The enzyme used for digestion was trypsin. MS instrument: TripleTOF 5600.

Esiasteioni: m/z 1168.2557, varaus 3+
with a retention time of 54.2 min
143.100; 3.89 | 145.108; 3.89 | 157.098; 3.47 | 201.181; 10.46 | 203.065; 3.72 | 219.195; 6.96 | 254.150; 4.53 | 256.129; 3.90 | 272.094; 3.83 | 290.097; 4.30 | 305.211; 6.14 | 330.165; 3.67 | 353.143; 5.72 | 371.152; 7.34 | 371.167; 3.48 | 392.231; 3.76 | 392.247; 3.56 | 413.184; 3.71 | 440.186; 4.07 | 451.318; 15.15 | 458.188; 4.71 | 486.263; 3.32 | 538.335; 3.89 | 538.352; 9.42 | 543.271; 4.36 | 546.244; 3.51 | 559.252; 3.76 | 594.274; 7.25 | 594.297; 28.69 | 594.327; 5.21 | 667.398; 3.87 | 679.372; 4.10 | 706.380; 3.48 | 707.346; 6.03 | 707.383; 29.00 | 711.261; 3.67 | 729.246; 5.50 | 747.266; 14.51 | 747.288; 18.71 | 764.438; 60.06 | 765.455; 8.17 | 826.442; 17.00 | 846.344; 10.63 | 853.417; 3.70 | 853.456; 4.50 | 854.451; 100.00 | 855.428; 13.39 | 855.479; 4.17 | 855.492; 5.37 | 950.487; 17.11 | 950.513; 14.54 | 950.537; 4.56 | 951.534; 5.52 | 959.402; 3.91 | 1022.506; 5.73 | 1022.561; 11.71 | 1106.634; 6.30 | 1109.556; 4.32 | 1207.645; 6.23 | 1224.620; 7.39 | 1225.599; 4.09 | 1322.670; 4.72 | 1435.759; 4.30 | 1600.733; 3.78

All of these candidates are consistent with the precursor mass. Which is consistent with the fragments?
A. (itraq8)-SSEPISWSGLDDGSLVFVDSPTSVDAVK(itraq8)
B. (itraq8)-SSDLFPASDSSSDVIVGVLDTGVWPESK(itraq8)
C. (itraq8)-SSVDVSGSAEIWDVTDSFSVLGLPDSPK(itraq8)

Answer: B, (itraq8)-SSDLFPASDSSSDVIVGVLDTGVWPESK(itraq8).

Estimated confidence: confident, 99%
Fragment ions:
451.318 → y(1)
538.352 → y(2)
667.398 → y(3)
764.438 → y(4)
950.537 → y(5)
1106.634 → y(7)
1207.645 → y(8)
1322.670 → y(9)
1435.759 → y(10)
392.247 → b(1)
594.297 → b(3)
707.383 → b(4)
854.451 → b(5)
1022.561 → b(7)
1109.556 → b(8)
1224.620 → b(9)
1600.733 → b(13)
157.098 → internal VG
203.065 → internal SD
256.129 → internal PAS
290.097 → internal SDS
330.165 → internal LDT
413.184 → internal WPE
458.188 → internal PASDS
305.211 → intact tag